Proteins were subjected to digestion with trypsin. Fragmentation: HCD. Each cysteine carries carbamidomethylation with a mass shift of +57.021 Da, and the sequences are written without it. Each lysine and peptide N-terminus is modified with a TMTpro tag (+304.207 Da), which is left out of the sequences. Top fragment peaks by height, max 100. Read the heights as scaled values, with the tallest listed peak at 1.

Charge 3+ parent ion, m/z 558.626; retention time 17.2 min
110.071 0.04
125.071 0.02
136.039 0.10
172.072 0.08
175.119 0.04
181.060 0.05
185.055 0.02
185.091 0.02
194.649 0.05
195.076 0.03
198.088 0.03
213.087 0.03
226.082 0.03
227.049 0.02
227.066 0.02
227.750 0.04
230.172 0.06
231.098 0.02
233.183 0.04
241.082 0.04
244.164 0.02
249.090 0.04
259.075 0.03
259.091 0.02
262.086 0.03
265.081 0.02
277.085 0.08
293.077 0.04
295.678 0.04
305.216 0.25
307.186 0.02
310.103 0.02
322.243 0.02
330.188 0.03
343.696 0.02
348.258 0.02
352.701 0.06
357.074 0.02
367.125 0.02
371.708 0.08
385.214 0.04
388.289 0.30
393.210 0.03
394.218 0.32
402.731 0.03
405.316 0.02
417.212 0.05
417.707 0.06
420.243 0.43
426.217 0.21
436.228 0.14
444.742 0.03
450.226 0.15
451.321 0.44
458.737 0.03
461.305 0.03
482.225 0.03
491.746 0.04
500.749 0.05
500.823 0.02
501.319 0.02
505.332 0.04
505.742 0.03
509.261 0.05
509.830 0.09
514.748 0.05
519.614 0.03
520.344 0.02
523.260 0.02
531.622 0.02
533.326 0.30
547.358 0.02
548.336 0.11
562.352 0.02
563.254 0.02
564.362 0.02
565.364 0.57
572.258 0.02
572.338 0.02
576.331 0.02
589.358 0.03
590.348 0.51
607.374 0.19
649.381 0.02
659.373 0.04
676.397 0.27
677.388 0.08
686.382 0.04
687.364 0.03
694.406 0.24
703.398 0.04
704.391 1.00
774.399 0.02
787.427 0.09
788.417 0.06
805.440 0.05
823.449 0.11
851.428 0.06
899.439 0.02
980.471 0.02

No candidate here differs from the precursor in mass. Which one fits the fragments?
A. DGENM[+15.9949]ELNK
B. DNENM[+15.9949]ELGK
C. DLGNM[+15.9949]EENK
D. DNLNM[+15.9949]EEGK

Option: C; peptide: DLGNM[+15.9949]EENK. Match counts for b and y ions: 3 for A, 2 for B, 10 for C and 2 for D.

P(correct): 99%
Annotated peaks: {"704.391": "b4", "565.364": "y2", "590.348": "b3", "451.321": "y1", "420.243": "b1", "533.326": "b2", "676.397": "y3-18", "305.216": "intact tag", "694.406": "y3", "548.336": "y2-17", "823.449": "y4", "787.427": "b5-64", "172.072": "int(GN)", "277.085": "int(M[+15.9949]E)", "851.428": "b5", "805.440": "y4-18", "241.082": "int(EE-18)", "249.090": "int(M[+15.9949]E-28)", "505.332": "a2", "686.382": "b4-18", "259.075": "int(M[+15.9949]E-18)", "262.086": "int(NM[+15.9949])", "687.364": "b4-17", "572.338": "b3-18", "562.352": "a3", "231.098": "int(EE-28)", "259.091": "int(EE)", "980.471": "b6"}